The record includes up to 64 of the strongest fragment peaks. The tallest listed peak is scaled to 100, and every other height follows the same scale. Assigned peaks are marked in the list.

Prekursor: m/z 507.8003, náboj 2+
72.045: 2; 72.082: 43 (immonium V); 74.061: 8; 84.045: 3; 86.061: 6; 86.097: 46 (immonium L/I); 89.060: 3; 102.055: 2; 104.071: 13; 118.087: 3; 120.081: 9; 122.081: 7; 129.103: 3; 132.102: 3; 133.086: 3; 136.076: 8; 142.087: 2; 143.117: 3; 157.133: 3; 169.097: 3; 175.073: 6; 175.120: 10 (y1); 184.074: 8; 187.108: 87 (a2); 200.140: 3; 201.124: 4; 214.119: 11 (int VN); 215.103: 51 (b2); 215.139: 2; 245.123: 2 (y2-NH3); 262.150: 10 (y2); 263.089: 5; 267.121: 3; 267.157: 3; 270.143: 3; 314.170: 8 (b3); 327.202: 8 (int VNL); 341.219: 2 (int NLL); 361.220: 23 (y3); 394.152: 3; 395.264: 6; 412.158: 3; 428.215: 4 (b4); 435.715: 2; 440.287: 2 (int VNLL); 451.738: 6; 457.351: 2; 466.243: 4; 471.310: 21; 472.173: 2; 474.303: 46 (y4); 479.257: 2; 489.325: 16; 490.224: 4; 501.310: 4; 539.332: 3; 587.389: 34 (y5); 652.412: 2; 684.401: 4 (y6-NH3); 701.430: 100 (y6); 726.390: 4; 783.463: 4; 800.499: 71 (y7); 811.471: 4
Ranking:
1. DVVNLLVSR | 0.99
Modified residues: none
Precursor error: -0.9 ppm
Source protein: Ankyrin repeat domain-containing protein 50 (ANKRD50, Q9ULJ7)
Residues: 559-567
Species: Homo sapiens
Measured neutral mass: 1013.586 Da

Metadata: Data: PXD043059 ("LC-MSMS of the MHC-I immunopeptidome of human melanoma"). Sampled organism(s): Homo sapiens. Sample details: extract: MHC class I immunoprecipitated peptides. Take into account that no protease digestion was applied to these peptides. Source instrument: orbitrap.